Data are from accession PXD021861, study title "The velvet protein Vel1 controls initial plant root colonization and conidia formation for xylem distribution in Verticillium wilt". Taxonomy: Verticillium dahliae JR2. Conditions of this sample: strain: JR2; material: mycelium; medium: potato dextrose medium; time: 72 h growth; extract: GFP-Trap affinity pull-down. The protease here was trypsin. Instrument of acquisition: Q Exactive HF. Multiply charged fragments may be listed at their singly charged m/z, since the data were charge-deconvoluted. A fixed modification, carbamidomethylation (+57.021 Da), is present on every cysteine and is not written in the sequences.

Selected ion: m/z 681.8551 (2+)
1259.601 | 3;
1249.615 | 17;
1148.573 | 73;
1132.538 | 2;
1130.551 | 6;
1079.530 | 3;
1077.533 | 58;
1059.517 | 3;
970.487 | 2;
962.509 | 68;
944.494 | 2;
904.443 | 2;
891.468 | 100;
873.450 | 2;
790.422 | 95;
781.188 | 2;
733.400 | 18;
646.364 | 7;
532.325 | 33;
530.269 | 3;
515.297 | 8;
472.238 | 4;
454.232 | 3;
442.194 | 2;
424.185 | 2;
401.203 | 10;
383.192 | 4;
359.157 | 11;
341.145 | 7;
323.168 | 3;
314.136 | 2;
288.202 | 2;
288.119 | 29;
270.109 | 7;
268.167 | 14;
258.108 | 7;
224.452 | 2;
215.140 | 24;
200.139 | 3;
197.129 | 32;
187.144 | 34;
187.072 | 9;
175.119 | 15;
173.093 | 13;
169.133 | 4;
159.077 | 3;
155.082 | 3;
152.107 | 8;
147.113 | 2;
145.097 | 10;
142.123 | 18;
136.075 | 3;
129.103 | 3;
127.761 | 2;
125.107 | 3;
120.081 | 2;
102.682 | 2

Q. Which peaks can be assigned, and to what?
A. 175.119 y_1, 288.202 y_2, 532.325 y_4, 646.364 y_5, 733.400 y_6, 790.422 y_7, 891.468 y_8, 962.509 y_9, 1077.533 y_10, 1148.573 y_11, 1249.615 y_12, 215.140 b_2, 401.203 b_4, 472.238 b_5, 515.297 y_4-NH3, 873.450 y_8-H2O, 944.494 y_9-H2O, 1059.517 y_10-H2O, 530.269 y_10-H2O(2+), 1130.551 y_11-H2O, 197.129 b_2-H2O, 268.167 b_3-H2O, 383.192 b_4-H2O, 454.232 b_5-H2O, 187.144 a_2, 145.097 int. TA-CO, 155.082 int. TA-H2O, 159.077 int. TG, 173.093 int. TA, 187.072 int. AD, 258.108 int. ADA, 270.109 int. TAD-H2O, 288.119 int. TAD, 359.157 int. TADA, 120.081 immonium F

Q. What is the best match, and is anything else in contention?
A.
#1 LTADATGSNPFLR: 99%

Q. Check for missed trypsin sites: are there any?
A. None present.

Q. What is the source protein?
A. ENTH domain-containing protein (BJF96_g74, A0AA44WRZ4), residues 509 to 521; number of other genes with the same peptide: 1.